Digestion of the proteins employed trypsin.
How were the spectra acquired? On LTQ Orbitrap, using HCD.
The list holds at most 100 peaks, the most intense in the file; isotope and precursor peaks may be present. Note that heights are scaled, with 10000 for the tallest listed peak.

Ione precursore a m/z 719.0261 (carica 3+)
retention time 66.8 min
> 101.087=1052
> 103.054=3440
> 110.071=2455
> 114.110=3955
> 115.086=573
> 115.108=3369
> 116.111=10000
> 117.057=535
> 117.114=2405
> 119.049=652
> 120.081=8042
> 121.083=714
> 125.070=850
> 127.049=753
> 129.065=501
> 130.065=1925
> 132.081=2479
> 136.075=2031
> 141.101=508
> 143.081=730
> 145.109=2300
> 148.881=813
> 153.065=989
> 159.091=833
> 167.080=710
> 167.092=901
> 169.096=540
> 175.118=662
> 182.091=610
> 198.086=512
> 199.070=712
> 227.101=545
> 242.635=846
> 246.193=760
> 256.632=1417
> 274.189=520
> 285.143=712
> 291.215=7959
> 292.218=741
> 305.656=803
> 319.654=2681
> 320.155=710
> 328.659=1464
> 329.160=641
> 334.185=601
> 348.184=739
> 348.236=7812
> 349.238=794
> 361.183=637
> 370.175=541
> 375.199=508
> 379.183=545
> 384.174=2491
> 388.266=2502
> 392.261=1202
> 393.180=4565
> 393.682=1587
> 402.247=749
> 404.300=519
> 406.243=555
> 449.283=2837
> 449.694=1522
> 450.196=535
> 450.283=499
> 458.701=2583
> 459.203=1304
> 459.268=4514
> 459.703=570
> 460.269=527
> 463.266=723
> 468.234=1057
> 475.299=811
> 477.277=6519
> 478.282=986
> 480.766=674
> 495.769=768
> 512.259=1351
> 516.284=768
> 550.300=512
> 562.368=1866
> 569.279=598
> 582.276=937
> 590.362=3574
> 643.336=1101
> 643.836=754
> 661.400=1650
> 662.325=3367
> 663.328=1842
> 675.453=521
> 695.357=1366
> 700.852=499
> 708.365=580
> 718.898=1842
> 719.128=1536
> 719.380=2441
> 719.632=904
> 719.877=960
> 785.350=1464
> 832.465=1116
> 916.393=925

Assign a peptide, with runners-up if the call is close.
(+144.10)-TEHGSEMLFFGNAIEGK(+144.10)
Confidence in the match: firm, 99%

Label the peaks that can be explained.
110.071 imm H, 114.110 tag reporter, 115.108 tag reporter, 116.111 tag reporter, 117.114 tag reporter, 120.081 imm F, 121.083 imm F+i, 145.109 whole tag, 256.632 b3²⁺, 274.189 y1-NH3, 285.143 b4²⁺, 291.215 y1, 292.218 y1+i, 319.654 b5-H2O²⁺, 320.155 b5-H2O²⁺+i, 328.659 b5²⁺, 329.160 b5²⁺+i, 348.236 y2, 349.238 y2+i, 375.199 b2, 384.174 b6-H2O²⁺, 393.180 b6²⁺, 393.682 b6²⁺+i, 449.694 b7-H2O²⁺, 450.196 b7-H2O²⁺+i, 458.701 b7²⁺, 459.203 b7²⁺+i, 459.268 y3-H2O, 459.703 b7²⁺+2i, 460.269 y3-H2O+i, 477.277 y3, 478.282 y3+i, 512.259 b3, 569.279 b4, 590.362 y4, 661.400 y5, 785.350 b6, 832.465 y7, 916.393 b7